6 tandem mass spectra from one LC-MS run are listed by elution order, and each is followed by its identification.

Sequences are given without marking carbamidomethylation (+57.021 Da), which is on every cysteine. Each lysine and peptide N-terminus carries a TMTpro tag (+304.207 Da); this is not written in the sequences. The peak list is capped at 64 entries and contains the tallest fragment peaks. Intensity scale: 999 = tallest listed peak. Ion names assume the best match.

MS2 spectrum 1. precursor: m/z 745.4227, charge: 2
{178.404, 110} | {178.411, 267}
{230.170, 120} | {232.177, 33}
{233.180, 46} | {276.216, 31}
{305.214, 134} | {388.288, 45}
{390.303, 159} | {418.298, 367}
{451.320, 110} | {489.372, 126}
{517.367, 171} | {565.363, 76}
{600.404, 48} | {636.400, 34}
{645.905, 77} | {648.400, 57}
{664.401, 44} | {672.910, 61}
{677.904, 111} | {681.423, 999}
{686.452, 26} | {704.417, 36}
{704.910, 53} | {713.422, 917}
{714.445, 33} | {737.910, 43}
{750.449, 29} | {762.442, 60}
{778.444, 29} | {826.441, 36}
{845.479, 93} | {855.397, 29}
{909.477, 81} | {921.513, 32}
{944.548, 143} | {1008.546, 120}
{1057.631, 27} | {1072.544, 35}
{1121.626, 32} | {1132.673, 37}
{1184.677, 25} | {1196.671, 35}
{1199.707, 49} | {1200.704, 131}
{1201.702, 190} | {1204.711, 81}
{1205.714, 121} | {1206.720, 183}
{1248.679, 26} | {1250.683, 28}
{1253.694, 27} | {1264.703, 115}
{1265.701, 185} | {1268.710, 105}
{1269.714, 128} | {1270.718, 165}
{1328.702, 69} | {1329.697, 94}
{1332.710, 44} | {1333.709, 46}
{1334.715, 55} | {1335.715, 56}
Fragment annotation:
| m/z | ion |
|---|---|
| 451.32 | y1 +K |
| 565.36 | y2 +N |
| 826.44 | y4 +NM(ox) |
| 1072.54 | y6 +VM(ox) |
| 418.30 | b1 +I |
| 517.37 | b2 +V |
| 664.40 | b3 +M(ox) |
| 778.44 | b4 +N |
| 648.40 | y3-64 |
| 762.44 | y4-64 |
| 909.48 | y5-64 |
| 1008.55 | y6-64 |
| 600.40 | b3-64 |
| 714.45 | b4-64 |
| 390.30 | a1 |
| 489.37 | a2 |
| 750.45 | a4 |
| 713.42 | p-64^2 |
| 305.21 | whole tag |
Candidate peptides: {"IVM(ox)NM(ox)NK": "99%"}
Calculated mass: 1488.8290 Da
Matched intensity: 37%
Measured neutral mass: 1488.831 Da

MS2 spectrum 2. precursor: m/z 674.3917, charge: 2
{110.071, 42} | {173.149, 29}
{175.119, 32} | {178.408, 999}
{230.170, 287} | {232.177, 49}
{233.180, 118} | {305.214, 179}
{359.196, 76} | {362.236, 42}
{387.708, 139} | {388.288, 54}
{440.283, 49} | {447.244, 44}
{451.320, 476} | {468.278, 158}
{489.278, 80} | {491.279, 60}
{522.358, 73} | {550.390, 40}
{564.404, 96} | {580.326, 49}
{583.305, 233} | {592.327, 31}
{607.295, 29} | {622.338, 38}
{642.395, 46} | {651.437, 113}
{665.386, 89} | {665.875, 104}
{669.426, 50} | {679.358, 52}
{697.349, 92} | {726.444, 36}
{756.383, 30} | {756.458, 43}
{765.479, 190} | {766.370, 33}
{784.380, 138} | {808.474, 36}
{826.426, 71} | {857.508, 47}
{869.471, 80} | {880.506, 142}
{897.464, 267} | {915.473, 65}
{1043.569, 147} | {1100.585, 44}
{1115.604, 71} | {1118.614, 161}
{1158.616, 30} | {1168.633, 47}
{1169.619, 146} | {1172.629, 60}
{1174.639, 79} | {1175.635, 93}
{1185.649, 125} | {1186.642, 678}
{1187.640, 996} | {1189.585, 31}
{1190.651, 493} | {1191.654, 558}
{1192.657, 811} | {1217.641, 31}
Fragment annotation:
| m/z | ion |
|---|---|
| 451.32 | y1 +K |
| 522.36 | y2 +A |
| 669.43 | y3 +F |
| 756.46 | y4 +S |
| 857.51 | y5 +T |
| 362.24 | b1 +G |
| 491.28 | b2 +E |
| 592.33 | b3 +T |
| 679.36 | b4 +S |
| 826.43 | b5 +F |
| 897.46 | b6 +A |
| 869.47 | a6 |
| 665.39 | p-18^2 |
| 665.88 | p-17^2 |
| 305.21 | whole tag |
Candidate peptides: {"GETSFAK": "90%"}
Calculated mass: 1346.7691 Da
Matched intensity: 17%
Measured neutral mass: 1346.769 Da

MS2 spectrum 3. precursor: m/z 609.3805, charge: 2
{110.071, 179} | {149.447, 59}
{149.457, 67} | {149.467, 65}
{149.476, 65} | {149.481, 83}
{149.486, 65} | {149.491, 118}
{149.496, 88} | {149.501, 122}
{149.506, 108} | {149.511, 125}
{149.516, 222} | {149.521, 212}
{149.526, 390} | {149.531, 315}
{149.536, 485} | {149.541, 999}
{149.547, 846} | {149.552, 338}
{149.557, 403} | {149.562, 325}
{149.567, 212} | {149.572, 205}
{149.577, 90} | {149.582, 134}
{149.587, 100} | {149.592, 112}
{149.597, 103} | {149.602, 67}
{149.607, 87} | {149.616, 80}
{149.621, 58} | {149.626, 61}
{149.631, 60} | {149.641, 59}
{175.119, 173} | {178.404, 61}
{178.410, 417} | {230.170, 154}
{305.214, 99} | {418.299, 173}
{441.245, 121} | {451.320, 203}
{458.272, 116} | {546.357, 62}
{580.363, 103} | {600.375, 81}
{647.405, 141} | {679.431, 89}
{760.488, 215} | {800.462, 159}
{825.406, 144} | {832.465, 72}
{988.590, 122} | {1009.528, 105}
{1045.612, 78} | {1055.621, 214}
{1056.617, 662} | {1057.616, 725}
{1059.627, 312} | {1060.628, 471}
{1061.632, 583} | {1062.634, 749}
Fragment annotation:
| m/z | ion |
|---|---|
| 175.12 | y1 +R |
| 458.27 | y4 +PVS |
| 800.46 | y7 +QTL |
| 418.30 | b1 +L |
| 546.36 | b2 +Q |
| 647.41 | b3 +T |
| 760.49 | b4 +L |
| 441.25 | y4-17 |
| 600.38 | p-18^2 |
| 305.21 | whole tag |
Candidate peptides: {"LQTLPVSR": "90%"}
Calculated mass: 1216.7464 Da
Matched intensity: 10%
Measured neutral mass: 1216.746 Da

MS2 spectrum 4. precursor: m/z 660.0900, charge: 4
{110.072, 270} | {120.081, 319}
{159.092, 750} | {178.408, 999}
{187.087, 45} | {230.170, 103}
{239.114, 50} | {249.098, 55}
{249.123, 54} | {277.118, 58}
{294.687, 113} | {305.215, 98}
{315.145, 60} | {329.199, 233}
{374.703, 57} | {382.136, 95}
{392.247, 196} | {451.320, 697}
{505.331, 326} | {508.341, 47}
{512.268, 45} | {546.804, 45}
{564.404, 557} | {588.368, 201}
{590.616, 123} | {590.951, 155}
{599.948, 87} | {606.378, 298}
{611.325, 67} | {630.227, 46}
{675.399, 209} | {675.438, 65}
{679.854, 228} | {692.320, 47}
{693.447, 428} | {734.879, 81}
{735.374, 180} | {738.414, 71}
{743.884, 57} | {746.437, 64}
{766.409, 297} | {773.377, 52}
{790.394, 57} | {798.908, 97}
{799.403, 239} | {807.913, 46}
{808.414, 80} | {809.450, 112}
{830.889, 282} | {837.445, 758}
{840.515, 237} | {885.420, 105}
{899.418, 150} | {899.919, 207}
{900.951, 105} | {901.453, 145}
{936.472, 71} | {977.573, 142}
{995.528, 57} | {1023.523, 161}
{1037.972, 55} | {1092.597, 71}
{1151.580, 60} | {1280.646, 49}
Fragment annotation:
| m/z | ion |
|---|---|
| 451.32 | y1 +K |
| 564.40 | y2 +L |
| 693.45 | y3 +E |
| 840.52 | y4 +F |
| 977.57 | y5 +H |
| 1092.60 | y6 +D |
| 546.80 | y6^2 |
| 611.33 | y7^2 +E |
| 679.85 | y8^2 +H |
| 743.88 | y9^2 +Q |
| 807.91 | y10^2 +Q |
| 900.95 | y11^2 +W |
| 936.47 | y12^2 +A |
| 392.25 | b1 +S |
| 505.33 | b2 +L |
| 606.38 | b3 +T |
| 766.41 | b4 +C |
| 837.45 | b5 +A |
| 1023.52 | b6 +W |
| 1151.58 | b7 +Q |
| 773.38 | b10^2 +QHE |
| 830.89 | b11^2 +D |
| 899.42 | b12^2 +H |
| 599.95 | b12^3 |
| 675.44 | y3-18 |
| 734.88 | y9-18^2 |
| 735.37 | y9-17^2 |
| 798.91 | y10-18^2 |
| 799.40 | y10-17^2 |
| 588.37 | b3-18 |
| 738.41 | a4 |
| 809.45 | a5 |
| 995.53 | a6 |
| 249.12 | internal FE-28 |
| 277.12 | internal FE |
| 315.15 | internal WQ |
| 382.14 | internal HED |
| 110.07 | imm(H) |
| 120.08 | imm(F) |
| 159.09 | imm(W) |
| 305.22 | whole tag |
| 808.41 | y10^2 M+1 |
| 899.92 | b12^2 M+1 |
| 901.45 | y11^2 M+1 |
Candidate peptides: {"SLTCAWQQHEDHFELK": "99%"}
Calculated mass: 2636.3303 Da
Matched intensity: 77%
Measured neutral mass: 2636.331 Da

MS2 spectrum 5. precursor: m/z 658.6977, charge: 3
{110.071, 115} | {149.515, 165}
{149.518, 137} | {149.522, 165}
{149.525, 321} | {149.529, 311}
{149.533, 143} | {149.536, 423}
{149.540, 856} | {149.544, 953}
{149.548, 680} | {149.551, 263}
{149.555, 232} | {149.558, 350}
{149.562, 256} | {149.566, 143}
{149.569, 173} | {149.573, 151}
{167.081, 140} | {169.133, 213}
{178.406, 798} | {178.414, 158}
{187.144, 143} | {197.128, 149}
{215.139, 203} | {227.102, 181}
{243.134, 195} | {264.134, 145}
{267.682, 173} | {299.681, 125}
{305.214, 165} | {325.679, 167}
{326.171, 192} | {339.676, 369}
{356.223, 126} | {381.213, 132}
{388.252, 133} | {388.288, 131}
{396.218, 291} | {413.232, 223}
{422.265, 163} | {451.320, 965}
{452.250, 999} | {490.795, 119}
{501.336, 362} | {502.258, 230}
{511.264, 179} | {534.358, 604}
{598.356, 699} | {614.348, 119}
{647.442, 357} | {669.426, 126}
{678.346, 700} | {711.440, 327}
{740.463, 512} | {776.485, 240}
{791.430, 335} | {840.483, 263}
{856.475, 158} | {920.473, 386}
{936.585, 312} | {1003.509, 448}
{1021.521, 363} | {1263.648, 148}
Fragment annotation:
| m/z | ion |
|---|---|
| 451.32 | y1 +K |
| 598.36 | y2 +M(ox) |
| 299.68 | y2^2 |
| 711.44 | y3 +I |
| 356.22 | y3^2 |
| 840.48 | y4 +E |
| 452.25 | b1 +M(ox) |
| 678.35 | b3 +PE |
| 791.43 | b4 +L |
| 920.47 | b5 +E |
| 1021.52 | b6 +T |
| 1263.65 | b8 +LE |
| 534.36 | y2-64 |
| 267.68 | y2-64^2 |
| 647.44 | y3-64 |
| 776.49 | y4-64 |
| 614.35 | b3-64 |
| 856.48 | b5-64 |
| 1003.51 | b6-18 |
| 305.21 | whole tag |
Candidate peptides: {"M(ox)PELETLEIM(ox)K": "99%"}
Calculated mass: 1973.0710 Da
Matched intensity: 39%
Measured neutral mass: 1973.071 Da

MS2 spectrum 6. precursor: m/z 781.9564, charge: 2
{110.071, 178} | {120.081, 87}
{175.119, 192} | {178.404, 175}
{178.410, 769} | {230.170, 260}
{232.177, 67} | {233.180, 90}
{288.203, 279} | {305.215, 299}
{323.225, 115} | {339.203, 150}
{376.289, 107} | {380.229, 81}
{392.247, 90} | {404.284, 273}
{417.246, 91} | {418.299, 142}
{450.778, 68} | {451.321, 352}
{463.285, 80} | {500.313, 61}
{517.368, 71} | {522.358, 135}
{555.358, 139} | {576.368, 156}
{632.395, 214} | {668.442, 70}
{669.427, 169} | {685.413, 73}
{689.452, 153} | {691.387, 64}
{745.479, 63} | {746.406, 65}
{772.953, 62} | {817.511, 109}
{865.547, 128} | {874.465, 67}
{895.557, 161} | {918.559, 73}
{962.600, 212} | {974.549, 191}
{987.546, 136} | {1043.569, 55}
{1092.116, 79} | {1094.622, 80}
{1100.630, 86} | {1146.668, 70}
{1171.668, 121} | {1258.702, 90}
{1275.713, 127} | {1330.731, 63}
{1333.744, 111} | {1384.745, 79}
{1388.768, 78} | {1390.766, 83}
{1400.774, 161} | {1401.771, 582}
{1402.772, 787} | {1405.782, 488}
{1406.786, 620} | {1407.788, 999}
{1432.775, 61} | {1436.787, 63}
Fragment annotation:
| m/z | ion |
|---|---|
| 175.12 | y1 +R |
| 288.20 | y2 +L |
| 417.25 | y3 +E |
| 746.41 | y6 +TVE |
| 874.47 | y7 +Q |
| 987.55 | y8 +L |
| 1100.63 | y9 +L |
| 1171.67 | y10 +A |
| 392.25 | b1 +S |
| 463.29 | b2 +A |
| 576.37 | b3 +L |
| 689.45 | b4 +L |
| 817.51 | b5 +Q |
| 918.56 | b6 +T |
| 1146.67 | b8 +VE |
| 1275.71 | b9 +E |
| 772.95 | p-18^2 |
| 305.22 | whole tag |
Candidate peptides: {"SALLQTVEELR": "99%"}
Calculated mass: 1561.9000 Da
Matched intensity: 20%
Measured neutral mass: 1561.898 Da

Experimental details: This sample is of Homo sapiens origin. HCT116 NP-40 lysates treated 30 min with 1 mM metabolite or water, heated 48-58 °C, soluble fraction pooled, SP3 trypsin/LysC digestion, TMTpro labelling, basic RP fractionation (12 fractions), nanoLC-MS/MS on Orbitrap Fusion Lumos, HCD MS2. Protease: trypsin. The peptide ions were fragmented by HCD; the mass spectrometer was Orbitrap Fusion Lumos.